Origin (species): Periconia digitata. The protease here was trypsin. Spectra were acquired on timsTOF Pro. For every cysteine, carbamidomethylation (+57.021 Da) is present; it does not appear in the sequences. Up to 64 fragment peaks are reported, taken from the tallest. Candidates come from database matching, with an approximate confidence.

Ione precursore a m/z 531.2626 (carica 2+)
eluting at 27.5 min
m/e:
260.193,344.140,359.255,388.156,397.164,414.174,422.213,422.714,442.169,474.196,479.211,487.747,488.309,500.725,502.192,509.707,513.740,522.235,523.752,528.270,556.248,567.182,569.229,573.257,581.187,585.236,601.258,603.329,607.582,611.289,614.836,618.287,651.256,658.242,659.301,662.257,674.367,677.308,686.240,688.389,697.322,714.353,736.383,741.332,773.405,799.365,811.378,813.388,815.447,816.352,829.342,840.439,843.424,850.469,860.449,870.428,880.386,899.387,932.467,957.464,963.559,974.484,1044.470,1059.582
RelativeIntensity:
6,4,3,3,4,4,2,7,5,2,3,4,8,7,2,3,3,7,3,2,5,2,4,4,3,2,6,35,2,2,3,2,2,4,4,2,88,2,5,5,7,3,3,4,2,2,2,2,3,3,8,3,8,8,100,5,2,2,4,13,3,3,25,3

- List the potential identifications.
  SNWADEVLK - 99%

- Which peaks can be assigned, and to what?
  y2: 260.193
internal-DEV: 344.140
y3: 359.255
b3: 388.156
y7-NH3^2: 422.213
b4-NH3: 442.169
y8^2: 487.747
y4: 488.309
internal-WADE: 502.192
y5: 603.329
y6: 674.367
b6-NH3: 686.240
y7-NH3: 843.424
y7: 860.449
y8-NH3: 957.464
y8: 974.484